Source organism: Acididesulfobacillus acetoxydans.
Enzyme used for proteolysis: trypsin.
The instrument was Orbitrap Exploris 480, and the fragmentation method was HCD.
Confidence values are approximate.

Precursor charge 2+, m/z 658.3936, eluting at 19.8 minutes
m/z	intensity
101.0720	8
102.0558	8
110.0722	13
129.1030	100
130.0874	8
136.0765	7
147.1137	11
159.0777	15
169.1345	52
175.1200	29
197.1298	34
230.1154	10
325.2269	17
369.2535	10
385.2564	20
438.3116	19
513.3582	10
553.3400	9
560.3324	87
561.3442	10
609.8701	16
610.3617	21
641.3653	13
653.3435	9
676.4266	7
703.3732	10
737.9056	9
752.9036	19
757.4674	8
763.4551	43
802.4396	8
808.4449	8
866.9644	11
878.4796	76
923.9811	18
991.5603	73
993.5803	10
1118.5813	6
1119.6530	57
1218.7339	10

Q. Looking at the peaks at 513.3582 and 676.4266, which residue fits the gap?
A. The difference is 163.0684, which corresponds to tyrosine (Y), residue mass 163.0633.

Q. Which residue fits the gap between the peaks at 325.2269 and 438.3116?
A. The interval measures 113.0847 and matches leucine or isoleucine (L/I), residue mass 113.0841.

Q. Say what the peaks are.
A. y1 +R (175.12) | y3 +PL (385.26) | y4 +K (513.36) | y5 +Y (676.43) | y6 +S (763.46) | y7 +D (878.48) | y8 +L (991.56) | y9 +K (1119.65) | y9(2+) (560.33) | y10 +V (1218.73) | y10(2+) (609.87) | b2 +PV (197.13) | b3 +K (325.23) | b4 +L (438.31) | b5 +D (553.34) | a2 (169.13) | imm(Y) (136.08)

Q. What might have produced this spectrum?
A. PVKLDSYKPLR
Estimated confidence: 0.99